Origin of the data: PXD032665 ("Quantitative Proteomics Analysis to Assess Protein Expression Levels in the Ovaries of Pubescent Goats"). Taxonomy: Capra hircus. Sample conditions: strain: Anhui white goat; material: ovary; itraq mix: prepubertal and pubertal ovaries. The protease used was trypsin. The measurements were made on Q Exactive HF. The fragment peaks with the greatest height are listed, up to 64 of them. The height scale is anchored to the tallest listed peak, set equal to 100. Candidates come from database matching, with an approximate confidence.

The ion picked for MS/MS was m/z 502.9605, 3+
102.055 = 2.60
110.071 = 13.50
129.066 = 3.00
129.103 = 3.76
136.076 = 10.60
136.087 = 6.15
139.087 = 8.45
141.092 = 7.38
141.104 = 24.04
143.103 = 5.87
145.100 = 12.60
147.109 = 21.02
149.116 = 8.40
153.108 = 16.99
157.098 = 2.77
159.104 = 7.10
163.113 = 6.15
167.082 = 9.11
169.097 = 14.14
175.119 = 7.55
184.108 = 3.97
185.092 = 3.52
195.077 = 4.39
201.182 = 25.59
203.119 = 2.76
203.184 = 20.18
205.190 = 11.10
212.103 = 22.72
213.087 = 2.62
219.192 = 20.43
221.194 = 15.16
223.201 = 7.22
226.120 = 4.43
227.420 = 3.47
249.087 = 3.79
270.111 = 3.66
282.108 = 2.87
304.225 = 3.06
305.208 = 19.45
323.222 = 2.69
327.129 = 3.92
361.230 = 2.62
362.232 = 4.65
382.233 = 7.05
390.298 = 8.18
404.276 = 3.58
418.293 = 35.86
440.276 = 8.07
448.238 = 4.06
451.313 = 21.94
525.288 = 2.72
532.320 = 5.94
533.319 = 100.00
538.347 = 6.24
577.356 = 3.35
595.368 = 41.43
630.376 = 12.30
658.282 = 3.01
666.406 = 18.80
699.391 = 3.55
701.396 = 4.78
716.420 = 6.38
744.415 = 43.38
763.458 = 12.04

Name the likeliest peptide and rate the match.
(+304.21)-IDPNPAGSK(+304.21) (confidence 0.99)

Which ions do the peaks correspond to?
* 451.313 = y1 +K(+304.21)
* 538.347 = y2 +S
* 595.368 = y3 +G
* 666.406 = y4 +A
* 763.458 = y5 +P
* 382.233 = y5^2
* 418.293 = b1 +(+304.21)-I
* 533.319 = b2 +D
* 630.376 = b3 +P
* 744.415 = b4 +N
* 577.356 = y3-H2O
* 390.298 = a1
* 716.420 = a4
* 129.066 = AG internal
* 169.097 = PA internal
* 184.108 = PN-CO internal
* 185.092 = DP-CO internal
* 212.103 = PN internal
* 213.087 = DP internal
* 327.129 = DPN internal
* 305.208 = cleaved tag

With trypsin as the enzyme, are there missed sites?
Zero missed sites.